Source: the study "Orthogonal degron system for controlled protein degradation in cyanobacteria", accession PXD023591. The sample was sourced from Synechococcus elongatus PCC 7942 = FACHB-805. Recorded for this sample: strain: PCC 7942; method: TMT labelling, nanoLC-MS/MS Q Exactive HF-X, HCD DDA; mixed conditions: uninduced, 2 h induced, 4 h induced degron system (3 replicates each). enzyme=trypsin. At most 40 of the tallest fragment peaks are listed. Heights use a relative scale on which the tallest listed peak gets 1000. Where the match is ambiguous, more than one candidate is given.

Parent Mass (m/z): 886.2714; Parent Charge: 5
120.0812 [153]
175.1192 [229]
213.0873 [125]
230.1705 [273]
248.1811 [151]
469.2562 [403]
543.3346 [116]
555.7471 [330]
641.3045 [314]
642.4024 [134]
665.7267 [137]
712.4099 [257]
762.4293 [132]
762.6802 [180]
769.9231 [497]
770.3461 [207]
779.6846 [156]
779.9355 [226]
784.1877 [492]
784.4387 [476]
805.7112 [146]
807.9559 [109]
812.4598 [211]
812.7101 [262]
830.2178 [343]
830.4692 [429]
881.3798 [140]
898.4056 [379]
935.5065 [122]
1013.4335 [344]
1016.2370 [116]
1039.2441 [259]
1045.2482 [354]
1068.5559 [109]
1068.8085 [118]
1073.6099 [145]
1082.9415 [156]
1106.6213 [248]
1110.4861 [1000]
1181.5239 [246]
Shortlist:
#1 (tmt)-AIEVVNVTRPDDVK(tmt)PAENREELLSIAPDQEGDFFR (90%)
Formula: C189[13C]8H314N50[15N]2O63
Calculated monoisotopic mass: 4426.3174 Da
Intensity explained: 66%
Bond coverage: 15 of 34
Order taken from the database: A1-E3, V5-D11, V13-K14, P15-L23, G31-D32
Peaks accounted for: 120.0812 is imm. F | 175.1192 is y1 | 213.0873 is int(PD) | 230.1705 is whole tag | 469.2562 is y3 | 543.3346 is b3 | 555.7471 is y9^2 | 641.3045 is y5 | 642.4024 is b4 | 665.7267 is b14^3 | 712.4099 is b11^2 | 769.9231 is b12^2 | 770.3461 is y6 | 784.4387 is int(PDDVK(tmt)) | 881.3798 is y7-NH3 | 898.4056 is y7 | 1013.4335 is y8 | 1016.2370 is b23^3 | 1045.2482 is b24^3 | 1073.6099 is b16-NH3^2 | 1082.9415 is b25^3 | 1106.6213 is b26^3 | 1110.4861 is y9 | 1181.5239 is y10